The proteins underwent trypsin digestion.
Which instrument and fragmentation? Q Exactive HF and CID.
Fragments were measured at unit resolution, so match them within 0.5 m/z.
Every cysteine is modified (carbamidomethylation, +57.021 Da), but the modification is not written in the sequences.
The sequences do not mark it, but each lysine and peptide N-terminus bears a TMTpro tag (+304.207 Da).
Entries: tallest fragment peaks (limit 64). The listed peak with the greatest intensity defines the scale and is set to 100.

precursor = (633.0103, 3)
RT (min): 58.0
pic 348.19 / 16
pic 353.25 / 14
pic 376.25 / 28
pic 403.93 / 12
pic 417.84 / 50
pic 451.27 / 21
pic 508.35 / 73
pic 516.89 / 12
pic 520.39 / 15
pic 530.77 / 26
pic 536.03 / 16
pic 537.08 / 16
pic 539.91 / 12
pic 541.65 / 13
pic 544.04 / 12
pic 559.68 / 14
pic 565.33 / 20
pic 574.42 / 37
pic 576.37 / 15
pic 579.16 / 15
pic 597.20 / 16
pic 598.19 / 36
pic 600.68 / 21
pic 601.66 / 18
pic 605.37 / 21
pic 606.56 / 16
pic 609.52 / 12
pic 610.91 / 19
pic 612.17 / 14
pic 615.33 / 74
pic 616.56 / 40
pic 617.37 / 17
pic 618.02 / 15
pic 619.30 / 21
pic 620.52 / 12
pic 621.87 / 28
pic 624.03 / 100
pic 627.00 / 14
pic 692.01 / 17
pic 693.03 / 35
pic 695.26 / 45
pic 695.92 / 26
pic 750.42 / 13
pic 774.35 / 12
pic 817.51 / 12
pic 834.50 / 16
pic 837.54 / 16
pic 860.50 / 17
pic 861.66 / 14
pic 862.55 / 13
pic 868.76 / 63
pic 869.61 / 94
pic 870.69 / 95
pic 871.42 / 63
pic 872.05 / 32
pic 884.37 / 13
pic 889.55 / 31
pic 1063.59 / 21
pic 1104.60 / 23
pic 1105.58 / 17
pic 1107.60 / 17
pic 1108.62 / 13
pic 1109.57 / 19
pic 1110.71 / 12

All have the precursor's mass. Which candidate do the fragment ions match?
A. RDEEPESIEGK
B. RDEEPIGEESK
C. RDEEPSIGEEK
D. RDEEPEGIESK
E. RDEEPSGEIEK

A fits best. Matches (b and y ions) = 13 for A, 8 for B, 7 for C, 11 for D and 8 for E.

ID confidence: confident
What each peak is:
b3++: 353.25
b4++: 417.84
y1: 451.27
y2: 508.35
b6++: 530.77
b7++: 574.42
b2: 576.37
y8++: 597.20
b9++: 695.26
y4: 750.42
b4: 834.50
y5: 837.54
y7: 1063.59